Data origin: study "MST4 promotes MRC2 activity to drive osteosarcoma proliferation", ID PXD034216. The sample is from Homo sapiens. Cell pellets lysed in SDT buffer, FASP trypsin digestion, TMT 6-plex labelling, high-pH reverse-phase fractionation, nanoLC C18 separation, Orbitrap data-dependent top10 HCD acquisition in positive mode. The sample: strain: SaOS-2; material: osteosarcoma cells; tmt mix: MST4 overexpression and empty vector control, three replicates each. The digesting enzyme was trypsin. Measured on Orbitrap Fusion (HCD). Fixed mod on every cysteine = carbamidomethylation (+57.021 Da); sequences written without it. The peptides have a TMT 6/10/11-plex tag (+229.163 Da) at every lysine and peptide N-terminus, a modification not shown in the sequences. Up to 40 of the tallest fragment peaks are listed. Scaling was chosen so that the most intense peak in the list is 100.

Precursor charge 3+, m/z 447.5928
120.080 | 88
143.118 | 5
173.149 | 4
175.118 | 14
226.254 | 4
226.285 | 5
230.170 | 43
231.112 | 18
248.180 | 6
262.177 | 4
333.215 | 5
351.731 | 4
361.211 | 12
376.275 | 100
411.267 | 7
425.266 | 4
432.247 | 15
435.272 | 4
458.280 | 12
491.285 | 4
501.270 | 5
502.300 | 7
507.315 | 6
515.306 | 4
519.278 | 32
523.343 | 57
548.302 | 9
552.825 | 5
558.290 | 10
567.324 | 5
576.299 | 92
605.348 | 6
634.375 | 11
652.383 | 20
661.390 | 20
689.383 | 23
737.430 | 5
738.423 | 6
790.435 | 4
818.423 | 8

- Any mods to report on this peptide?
  No, there is none to report.

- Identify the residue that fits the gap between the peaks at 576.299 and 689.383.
  The match is leucine or isoleucine (L/I): gap 113.084, residue mass 113.084.

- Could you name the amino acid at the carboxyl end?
  Lysine [K].

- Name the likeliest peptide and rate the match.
  MASGLEFK - 99%

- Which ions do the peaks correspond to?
  376.275 y1 +K, 523.343 y2 +F, 262.177 y2^2, 652.383 y3 +E, 361.211 b1 +M, 432.247 b2 +A, 519.278 b3 +S, 576.299 b4 +G, 689.383 b5 +L, 818.423 b6 +E, 634.375 y3-18, 501.270 b3-18, 558.290 b4-18, 333.215 a1, 491.285 a3, 548.302 a4, 661.390 a5, 790.435 a6, 120.080 immonium F, 230.170 whole tag